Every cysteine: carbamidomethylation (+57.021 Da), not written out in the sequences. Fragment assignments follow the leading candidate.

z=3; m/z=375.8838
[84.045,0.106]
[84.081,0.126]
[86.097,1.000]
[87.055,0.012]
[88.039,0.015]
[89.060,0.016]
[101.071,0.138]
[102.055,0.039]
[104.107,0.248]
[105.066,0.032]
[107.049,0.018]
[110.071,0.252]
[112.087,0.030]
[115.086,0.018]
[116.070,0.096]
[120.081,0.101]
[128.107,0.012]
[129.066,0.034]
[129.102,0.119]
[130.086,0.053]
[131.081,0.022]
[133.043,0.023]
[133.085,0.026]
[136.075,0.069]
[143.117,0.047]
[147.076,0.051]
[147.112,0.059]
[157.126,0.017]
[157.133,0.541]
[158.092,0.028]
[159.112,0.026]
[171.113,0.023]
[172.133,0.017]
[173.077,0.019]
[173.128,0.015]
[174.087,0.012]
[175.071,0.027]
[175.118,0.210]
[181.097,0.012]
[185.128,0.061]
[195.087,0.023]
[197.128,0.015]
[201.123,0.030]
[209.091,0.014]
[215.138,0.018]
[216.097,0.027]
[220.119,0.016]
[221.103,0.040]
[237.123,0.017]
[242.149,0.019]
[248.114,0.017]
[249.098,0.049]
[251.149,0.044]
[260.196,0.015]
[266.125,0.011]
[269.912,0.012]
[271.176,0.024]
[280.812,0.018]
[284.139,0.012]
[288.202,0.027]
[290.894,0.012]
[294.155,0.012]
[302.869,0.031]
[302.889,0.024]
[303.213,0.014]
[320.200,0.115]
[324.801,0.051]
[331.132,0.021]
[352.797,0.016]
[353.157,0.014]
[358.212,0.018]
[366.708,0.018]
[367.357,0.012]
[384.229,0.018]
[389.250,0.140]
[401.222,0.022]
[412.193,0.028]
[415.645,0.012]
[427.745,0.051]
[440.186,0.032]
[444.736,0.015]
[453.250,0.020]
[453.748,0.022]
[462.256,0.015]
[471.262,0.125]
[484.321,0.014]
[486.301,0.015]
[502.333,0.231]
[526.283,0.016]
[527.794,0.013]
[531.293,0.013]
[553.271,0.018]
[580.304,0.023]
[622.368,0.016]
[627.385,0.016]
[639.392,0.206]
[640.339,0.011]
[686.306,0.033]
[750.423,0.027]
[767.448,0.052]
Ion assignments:
ion	m/z
immonium Q-NH3	84.045
immonium L/I	86.097
immonium Q	101.071
immonium H	110.071
immonium R-NH3	112.087
internal-SS-CO	147.076
a2	157.133
y1-NH3	158.092
internal-IS-CO	173.128
internal-SS	175.071
y1	175.118
b2	185.128
internal-LT-H2O	197.128
internal-IS	201.123
internal-LT	215.138
internal-SQ	216.097
internal-HL	251.149
internal-QH	266.125
y2-NH3	271.176
y2	288.202
y5²⁺	320.200
internal-SQH	353.157
y6²⁺	384.229
y3	389.250
y7²⁺	427.745
internal-SSQH	440.186
y8-H2O²⁺	462.256
y8²⁺	471.262
y4-H2O	484.321
y4	502.333
y5-NH3	622.368
y5	639.392
y6-NH3	750.423
y6	767.448
Best candidate: AISSQHLTLR - 0.99
Modifications: none | Formula: C48H84N16O15 | Precursor mass error: -0.6 ppm | Share of listed intensity explained: 64% | Backbone bonds with an ion: 8 of 9 | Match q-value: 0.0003 | Protein's organism: Mus musculus

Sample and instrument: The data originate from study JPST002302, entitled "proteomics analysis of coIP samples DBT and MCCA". Species sampled: Mus musculus. Heart lysates in RIPA buffer immunoprecipitated with anti-DBT, anti-MCCA or IgG on protein G beads; tryptic peptides analysed label-free by nanoLC C18 on Q Exactive HF, positive ESI, data-dependent acquisition. The digestion used trypsin. Peptides were fragmented with HCD.